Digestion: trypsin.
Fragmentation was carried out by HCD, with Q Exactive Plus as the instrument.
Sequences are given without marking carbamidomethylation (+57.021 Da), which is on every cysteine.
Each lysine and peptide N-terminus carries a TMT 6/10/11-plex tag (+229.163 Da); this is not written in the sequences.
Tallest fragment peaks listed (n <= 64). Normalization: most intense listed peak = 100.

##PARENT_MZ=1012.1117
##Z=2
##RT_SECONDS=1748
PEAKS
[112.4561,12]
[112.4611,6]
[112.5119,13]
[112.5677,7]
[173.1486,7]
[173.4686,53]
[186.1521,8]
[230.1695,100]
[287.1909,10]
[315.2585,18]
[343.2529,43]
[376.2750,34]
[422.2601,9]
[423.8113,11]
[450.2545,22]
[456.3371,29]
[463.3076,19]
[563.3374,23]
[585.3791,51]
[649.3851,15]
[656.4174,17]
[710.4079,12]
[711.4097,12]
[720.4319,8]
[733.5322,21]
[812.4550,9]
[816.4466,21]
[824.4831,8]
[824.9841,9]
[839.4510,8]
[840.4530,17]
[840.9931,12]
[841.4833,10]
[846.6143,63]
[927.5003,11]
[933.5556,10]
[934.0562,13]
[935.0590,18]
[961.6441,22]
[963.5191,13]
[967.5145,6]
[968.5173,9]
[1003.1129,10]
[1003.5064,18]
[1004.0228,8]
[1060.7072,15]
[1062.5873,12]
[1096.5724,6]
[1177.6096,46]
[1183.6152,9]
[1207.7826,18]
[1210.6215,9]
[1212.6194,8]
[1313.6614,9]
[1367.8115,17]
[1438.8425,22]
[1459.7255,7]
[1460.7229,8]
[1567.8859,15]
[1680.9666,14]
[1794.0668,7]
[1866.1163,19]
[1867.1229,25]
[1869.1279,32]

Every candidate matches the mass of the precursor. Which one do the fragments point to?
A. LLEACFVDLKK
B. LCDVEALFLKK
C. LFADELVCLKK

Which one? A, LLEACFVDLKK.

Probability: 0.99
Annotation: intact tag 230.17, a1 315.26, b1 343.25, y1 376.28, b2 456.34, b3 585.38, b4 656.42, y8-NH3^2+ 711.41, y2 733.53, b5 816.45, b10^2+ 824.48, b10^2+ M+1 824.98, y10^2+ 840.99, y3 846.61, y4 961.64, b6 963.52, precursor-H2O^2+ 1003.11, y5 1060.71, b7 1062.59, b8 1177.61, y6 1207.78, y7 1367.81, y8 1438.84, y9 1567.89, y10 1680.97